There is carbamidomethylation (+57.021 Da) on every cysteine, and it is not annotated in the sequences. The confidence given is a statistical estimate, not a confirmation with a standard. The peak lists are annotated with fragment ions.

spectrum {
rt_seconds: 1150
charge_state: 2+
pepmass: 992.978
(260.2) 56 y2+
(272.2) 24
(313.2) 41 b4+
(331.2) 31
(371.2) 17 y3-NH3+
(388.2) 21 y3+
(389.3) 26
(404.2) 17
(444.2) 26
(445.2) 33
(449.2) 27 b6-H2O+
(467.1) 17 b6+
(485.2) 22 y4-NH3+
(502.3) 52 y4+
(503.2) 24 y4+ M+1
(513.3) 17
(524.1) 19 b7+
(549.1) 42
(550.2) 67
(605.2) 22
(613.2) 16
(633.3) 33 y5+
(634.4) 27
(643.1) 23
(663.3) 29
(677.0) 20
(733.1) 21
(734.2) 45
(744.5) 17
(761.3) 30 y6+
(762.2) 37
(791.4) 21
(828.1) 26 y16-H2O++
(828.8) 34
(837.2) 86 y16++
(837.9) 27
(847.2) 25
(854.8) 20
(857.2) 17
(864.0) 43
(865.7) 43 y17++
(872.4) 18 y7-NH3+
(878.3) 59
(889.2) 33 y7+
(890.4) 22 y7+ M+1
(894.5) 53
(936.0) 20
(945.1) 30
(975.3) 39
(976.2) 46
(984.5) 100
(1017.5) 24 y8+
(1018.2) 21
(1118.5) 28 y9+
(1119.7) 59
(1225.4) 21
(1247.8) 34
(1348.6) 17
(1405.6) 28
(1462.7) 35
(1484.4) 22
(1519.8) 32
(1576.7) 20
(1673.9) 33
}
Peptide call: PTGGPGGGGTQTQQQMNQLK
Estimated confidence: 99%
PTMs: none
Molecular formula: C80H133N27O30S
Monoisotopic mass: 1983.9432 Da
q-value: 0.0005
From protein: Probable ATP-dependent RNA helicase DDX6 (DDX6, P26196)
Protein positions: 27-46
Order not fixed by the main ion series: P1-G3, P5-G6, G8-Q11, L19-K20

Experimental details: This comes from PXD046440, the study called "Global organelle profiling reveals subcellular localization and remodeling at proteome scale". The study's record names Homo sapiens and Human coronavirus OC43. Sample details: strain: HEK293; material: cells. Protease: trypsin. Which instrument and fragmentation? Orbitrap Fusion Lumos and HCD. Fragments were measured at unit resolution, so match them within 0.5 m/z.